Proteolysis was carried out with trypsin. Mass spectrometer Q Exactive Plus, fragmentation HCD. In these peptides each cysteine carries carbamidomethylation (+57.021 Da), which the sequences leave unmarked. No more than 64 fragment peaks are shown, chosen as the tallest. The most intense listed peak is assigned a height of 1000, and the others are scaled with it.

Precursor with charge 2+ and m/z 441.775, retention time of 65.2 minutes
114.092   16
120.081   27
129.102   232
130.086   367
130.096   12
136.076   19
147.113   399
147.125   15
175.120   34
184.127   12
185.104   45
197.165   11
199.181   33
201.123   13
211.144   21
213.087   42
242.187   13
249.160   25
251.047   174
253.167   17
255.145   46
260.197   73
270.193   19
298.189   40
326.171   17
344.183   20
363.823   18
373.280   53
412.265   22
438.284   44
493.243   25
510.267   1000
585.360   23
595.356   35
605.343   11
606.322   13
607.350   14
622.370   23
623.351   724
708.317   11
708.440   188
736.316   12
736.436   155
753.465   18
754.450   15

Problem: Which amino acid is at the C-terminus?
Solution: Lysine, K.

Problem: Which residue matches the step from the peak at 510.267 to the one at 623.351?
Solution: A residue mass of 113.084, that of leucine or isoleucine (L/I), matches the observed gap of 113.084.

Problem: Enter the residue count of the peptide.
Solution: 7 residues in total.

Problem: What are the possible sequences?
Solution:
#1 [Formyl]-RLPDLIK - very likely

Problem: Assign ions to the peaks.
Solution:
129.102	y1-H2O
130.086	y1-NH3
147.113	y1
185.104	b1
211.144	int LP
213.087	int PD
242.187	y2-H2O
260.197	y2
270.193	a2
298.189	b2
326.171	int LPD
373.280	y3
493.243	b4-NH3
510.267	b4
585.360	y5
595.356	a5
605.343	b5-H2O
606.322	b5-NH3
623.351	b5
708.440	a6
736.436	b6

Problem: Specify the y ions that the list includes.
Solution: y1, y2, y3 and y5.

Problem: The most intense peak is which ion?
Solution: That's b4 at m/z 510.267, in other words the first 4 residues (RLPD), charge 1+.

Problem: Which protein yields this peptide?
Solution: Glutamine--fructose-6-phosphate aminotransferase [isomerizing] 1 (GFPT1, Q06210), residues 530 to 536.

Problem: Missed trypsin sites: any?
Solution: Cleavage did not occur after R1; the total is 1.